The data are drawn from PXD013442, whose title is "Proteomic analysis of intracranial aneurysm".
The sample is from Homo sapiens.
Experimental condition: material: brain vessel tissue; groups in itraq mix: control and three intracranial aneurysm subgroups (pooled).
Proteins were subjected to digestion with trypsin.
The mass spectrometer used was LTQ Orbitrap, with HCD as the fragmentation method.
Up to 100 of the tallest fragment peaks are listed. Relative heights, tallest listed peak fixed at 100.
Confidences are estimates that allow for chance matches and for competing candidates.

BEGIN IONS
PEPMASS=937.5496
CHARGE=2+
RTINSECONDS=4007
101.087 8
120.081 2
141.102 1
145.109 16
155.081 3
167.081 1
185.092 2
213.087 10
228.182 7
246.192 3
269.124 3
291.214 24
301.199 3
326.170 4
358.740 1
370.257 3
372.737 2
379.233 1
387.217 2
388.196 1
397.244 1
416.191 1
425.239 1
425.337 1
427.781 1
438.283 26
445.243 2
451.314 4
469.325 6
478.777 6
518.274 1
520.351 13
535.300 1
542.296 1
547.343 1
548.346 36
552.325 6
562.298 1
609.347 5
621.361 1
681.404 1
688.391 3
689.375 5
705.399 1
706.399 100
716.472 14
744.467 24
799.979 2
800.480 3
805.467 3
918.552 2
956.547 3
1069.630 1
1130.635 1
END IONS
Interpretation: (itraq4)-MK(itraq4)PVPDLVPGNFK(itraq4), 99%
Mods: an iTRAQ 4-plex tag on the N-terminus, an iTRAQ 4-plex tag on K2 and an iTRAQ 4-plex tag on K13 | Chemical formula: C79[13C]9H144N19[15N]3O20S | Protein match: Fibrinogen alpha chain (FGA, P02671) | Precursor neutral mass: 1873.085 Da | Stretches of unproven order: P3-V4, P5-D6
Fragment assignments:
  706.399 y5
  548.346 b2
  438.283 y2
  291.214 y1
  744.467 b4
  145.109 cleaved tag
  716.472 a4
  520.351 a2
  213.087 int PD
  478.777 b6^2
  552.325 y3
  469.325 int K(itraq4)PV
  689.375 y5-NH3
  609.347 y4
  326.170 int PDL
  155.081 int PG
  370.257 int K(itraq4)P
  956.547 b6
  805.467 y6
  269.124 int PGN
  800.480 y12^2 iso1
  120.081 immonium F
  185.092 int PD-CO
  918.552 y7
  799.979 y12^2
  535.300 y3-NH3
  1069.630 b7
  416.191 int PGNF
  621.361 int PVPDLV
  425.239 int VPDL
  1130.635 y9